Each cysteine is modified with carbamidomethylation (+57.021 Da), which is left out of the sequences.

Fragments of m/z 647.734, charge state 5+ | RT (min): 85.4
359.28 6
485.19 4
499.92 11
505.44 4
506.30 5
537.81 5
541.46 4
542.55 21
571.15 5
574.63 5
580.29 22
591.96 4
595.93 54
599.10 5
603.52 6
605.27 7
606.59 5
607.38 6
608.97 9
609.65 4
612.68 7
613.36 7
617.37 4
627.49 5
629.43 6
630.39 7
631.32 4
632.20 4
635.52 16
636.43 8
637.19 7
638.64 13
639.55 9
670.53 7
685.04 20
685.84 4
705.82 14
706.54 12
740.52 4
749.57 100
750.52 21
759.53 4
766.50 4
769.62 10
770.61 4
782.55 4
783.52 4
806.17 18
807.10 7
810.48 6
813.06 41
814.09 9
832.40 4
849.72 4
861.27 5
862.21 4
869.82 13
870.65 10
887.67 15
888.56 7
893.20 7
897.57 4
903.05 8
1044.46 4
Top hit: KFDFQSSKGDEVQQISAQKPVQDDILQR
Match confidence: 99%
Theoretical neutral mass: 3233.6317 Da
Intensity explained: 30%
Species: Magallana gigas
Observed mass: 3233.634 Da
Order not shown by the fragments: K1-E11, I15-S16, A17-V21, D23-R28
Assignments: 813.06 = b14++, 580.29 = b15+++ or y15+++, 542.55 = b14+++ or y9++, 685.04 = b12++, 806.17 = y14++, 635.52 = b11++, 887.67 = y7, 705.82 = y12++, 869.82 = b15++ or y15++, 608.97 = b16+++, 888.56 = y7 iso1, 759.53 = y6

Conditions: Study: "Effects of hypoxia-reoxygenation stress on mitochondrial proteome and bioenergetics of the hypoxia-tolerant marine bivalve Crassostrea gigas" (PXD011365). Source species: Magallana gigas. Conditions of this sample: material: gill mitochondria; extract: phosphoprotein-enriched mitochondrial proteins. Proteolysis: trypsin. Frag. method: CID. The fragment scans are low resolution (about ±0.5 m/z).